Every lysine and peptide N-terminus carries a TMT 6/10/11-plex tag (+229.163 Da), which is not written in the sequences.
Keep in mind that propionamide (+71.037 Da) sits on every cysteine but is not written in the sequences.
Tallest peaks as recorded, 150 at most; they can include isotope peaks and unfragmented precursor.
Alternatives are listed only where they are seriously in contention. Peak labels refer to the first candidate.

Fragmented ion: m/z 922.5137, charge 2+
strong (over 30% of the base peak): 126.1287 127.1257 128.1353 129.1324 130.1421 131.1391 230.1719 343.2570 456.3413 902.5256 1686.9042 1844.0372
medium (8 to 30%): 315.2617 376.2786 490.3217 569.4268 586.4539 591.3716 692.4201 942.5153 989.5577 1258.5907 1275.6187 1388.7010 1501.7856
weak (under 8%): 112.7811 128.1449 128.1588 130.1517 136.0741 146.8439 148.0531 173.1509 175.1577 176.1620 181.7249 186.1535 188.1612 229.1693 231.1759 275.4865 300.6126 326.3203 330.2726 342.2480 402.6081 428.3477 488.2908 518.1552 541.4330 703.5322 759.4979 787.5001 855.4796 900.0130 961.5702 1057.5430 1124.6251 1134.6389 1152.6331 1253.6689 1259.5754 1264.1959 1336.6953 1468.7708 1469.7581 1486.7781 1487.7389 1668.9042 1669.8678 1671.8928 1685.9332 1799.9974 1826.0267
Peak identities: y1 at 376.2786; y2 at 490.3217; y3 at 591.3716; y4 at 692.4201; y5 at 855.4796; y6 at 942.5153; y7 at 1057.5430; y8 at 1275.6187; y9 at 1388.7010; y10 at 1501.7856; b1 at 343.2570; b2 at 456.3413; b3 at 569.4268; b4 at 787.5001; b5 at 902.5256; b6 at 989.5577; b7 at 1152.6331; b8 at 1253.6689; b10 at 1468.7708; y8-NH3 at 1258.5907; a1 at 315.2617; a2 at 428.3477; a3 at 541.4330; a4 at 759.4979; a7 at 1124.6251; precursor at 1844.0372; imm. Y at 136.0741; cleaved tag at 230.1719; tag reporter at 126.1287; tag reporter at 127.1257; tag reporter at 128.1353; tag reporter at 129.1324; tag reporter at 130.1421; tag reporter at 131.1391; cleaved tag isotope at 231.1759
Leading candidate: LIIW[Dioxidation]DSYTTNK 0.90
Modified residues: dioxidation on W4; Molecular formula: C79[13C]8H136N16[15N]2O25; Precursor mass error: -0.3 ppm; Share of listed intensity explained: 88%; Bond coverage: 10 of 10; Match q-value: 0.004; Precursor neutral mass: 1843.013 Da

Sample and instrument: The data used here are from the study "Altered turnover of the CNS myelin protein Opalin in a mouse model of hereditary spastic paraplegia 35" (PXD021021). The specimen is from Mus musculus. The study asks how loss of fatty acid 2-hydroxylase (FA2H), the cause of spastic paraplegia 35, changes the protein make-up of central nervous system myelin. Brain myelin from wild-type and FA2H knockout mice aged 6, 13 and 17 months was compared by TMT-labelled quantitative proteomics. Myelin purified from brain by sucrose gradient; acetone precipitation, DTT reduction, acrylamide alkylation, trypsin digestion, TMTsixplex labelling, OFFGEL fractionation (12 fractions), StageTip desalting; Easy-nLC C18 60 min gradient, Orbitrap Velos HCD top10. Sample details: material: brain myelin; mixed conditions: wild type and FA2H knockout at 6, 13 and 17 months. Proteins were digested with trypsin. Tandem mass spectra were obtained on LTQ Orbitrap Velos. Processing: isotope clusters collapsed and converted to charge 1; other peaks left as measured.